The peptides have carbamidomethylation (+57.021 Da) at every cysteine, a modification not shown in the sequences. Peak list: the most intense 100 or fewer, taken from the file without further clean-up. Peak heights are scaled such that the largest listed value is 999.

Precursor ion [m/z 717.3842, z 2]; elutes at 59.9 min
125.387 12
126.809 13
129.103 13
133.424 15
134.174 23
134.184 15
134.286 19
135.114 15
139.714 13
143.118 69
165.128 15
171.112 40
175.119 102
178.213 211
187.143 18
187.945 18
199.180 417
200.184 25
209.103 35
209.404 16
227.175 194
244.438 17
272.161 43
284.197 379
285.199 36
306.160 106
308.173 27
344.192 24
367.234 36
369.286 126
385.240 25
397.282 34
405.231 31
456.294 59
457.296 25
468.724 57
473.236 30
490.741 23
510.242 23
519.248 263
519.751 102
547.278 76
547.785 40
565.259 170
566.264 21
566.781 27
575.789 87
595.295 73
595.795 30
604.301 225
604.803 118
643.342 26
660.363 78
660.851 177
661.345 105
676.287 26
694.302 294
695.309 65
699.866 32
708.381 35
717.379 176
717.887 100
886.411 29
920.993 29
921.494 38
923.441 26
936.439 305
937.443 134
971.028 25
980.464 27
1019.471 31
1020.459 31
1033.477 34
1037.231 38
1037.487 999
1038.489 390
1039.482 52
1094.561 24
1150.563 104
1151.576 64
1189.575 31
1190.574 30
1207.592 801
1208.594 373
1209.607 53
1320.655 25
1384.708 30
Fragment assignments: 175.119 = y1 | 306.160 = y2 | 405.231 = y3 | 565.259 = y4 | 694.302 = y5 | 936.439 = y6 | 468.724 = y6^2+ | 1037.487 = y7 | 519.248 = y7^2+ | 1150.563 = y8 | 575.789 = y8^2+ | 1207.592 = y9 | 604.301 = y9^2+ | 227.175 = b2 | 284.197 = b3 | 397.282 = b4 | 676.287 = y5-18 | 1019.471 = y7-18 | 1020.459 = y7-17 | 510.242 = y7-18^2+ | 566.781 = y8-18^2+ | 1189.575 = y9-18 | 595.295 = y9-18^2+ | 199.180 = a2 | 369.286 = a4 | 708.381 = prec-18^2+ | 143.118 = int LG-28 | 171.112 = int LG | 272.161 = int GIT | 344.192 = int TK(+114.04) | 473.236 = int TK(+114.04)E | 200.184 = a2 13C | 285.199 = b3 13C | 519.751 = y7^2+ 13C | 566.264 = y4 13C | 595.795 = y9-18^2+ 13C | 604.803 = y9^2+ 13C | 695.309 = y5 13C | 937.443 = y6 13C | 1038.489 = y7 13C | 1151.576 = y8 13C | 1190.574 = y9-18 13C | 1208.594 = y9 13C | 1209.607 = y9 13C2
Hits:
#1 LLGITK(+114.04)ECVMR, 99%
Modifications: a diglycine remnant of ubiquitin on K6 | Molecular formula: C60H108N18O18S2 | Theoretical neutral mass: 1432.7530 Da | Cleavages seen: 9 of 10 | Protein: Talin-1 (TLN1, Q9Y490) | Taxon: Homo sapiens | Residues the ladder does not order: none

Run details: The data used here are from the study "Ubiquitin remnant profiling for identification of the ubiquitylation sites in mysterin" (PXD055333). Sample from Homo sapiens. Experimental condition: strain: HEK293T; material: cells; genotype: mysterin RING finger mutant (H4014N) overexpression; extract: K-ε-GG ubiquitin remnant peptide enrichment. The protease here was trypsin. Spectra from Orbitrap Fusion Lumos, fragmentation method HCD.